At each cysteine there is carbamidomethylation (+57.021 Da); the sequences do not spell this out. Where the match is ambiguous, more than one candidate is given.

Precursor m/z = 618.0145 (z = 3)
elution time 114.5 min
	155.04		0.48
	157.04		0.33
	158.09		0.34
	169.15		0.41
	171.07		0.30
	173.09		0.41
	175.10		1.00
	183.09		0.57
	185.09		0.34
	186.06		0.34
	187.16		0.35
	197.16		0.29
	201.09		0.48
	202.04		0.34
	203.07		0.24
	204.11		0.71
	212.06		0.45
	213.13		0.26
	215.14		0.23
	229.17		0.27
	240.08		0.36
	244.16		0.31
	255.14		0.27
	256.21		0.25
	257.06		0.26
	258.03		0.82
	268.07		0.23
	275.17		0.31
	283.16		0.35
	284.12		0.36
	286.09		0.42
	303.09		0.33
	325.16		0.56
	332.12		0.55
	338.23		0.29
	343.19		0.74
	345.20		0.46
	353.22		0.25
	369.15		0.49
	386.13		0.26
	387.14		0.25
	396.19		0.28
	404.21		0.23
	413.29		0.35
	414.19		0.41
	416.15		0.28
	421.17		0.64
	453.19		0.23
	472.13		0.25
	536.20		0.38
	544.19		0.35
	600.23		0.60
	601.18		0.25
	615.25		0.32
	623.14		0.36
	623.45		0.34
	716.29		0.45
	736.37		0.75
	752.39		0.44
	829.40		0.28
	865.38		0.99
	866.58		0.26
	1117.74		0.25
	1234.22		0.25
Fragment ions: 157.04 y1-H2O, 175.10 y1, 187.16 a2, 197.16 b2-H2O, 215.14 b2, 303.09 y2, 343.19 b3, 413.29 y3-H2O, 536.20 y9++, 544.19 y4, 615.25 y5, 716.29 y6, 829.40 y7
First choice: LTQLNPDIQLTALQQR [very high, 99%]
Modified residues: none | Formula: C80H138N24O26 | Mass error: +0.1 ppm | Taxon: Escherichia coli | Observed mass: 1851.022 Da

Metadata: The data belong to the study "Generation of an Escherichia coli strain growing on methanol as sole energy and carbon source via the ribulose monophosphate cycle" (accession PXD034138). Taxonomy: Escherichia coli. Experimental condition: material: cells. Protease for the digest: trypsin. Acquisition instrument: Orbitrap Fusion Lumos. Fragments were measured at unit resolution, so match them within 0.5 m/z.